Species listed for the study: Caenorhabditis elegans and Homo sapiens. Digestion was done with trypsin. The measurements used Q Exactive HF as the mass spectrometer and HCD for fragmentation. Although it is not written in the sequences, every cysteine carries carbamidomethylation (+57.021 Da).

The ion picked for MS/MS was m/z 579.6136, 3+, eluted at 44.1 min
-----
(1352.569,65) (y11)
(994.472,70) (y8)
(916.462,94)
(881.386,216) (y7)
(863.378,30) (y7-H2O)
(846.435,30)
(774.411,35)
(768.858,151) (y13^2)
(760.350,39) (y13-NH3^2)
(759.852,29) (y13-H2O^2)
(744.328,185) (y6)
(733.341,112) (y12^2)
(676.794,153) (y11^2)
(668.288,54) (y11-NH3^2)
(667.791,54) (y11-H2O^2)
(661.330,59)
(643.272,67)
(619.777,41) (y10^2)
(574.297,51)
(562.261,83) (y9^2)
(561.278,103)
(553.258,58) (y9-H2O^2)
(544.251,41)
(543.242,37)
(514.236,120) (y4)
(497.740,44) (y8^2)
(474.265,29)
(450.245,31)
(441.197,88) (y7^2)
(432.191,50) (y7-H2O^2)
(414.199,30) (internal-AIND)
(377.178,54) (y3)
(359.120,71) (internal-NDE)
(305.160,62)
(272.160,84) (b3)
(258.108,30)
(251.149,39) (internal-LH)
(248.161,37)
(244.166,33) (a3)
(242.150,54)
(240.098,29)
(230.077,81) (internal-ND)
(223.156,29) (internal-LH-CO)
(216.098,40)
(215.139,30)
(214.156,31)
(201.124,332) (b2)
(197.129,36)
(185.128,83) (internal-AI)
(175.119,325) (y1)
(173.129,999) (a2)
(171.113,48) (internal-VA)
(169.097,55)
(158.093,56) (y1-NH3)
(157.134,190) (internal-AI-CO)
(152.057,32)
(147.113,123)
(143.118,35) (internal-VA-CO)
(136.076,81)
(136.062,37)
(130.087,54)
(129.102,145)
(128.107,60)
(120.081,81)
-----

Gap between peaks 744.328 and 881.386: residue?
Gap 137.058: histidine (H), residue mass 137.059.

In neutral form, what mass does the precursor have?
1735.819 Da, obtained as 3 × (m/z − 1.00728).

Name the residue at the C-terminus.
The residue is arginine (R).

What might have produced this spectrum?
TVAINDELHTEHSDR, very strong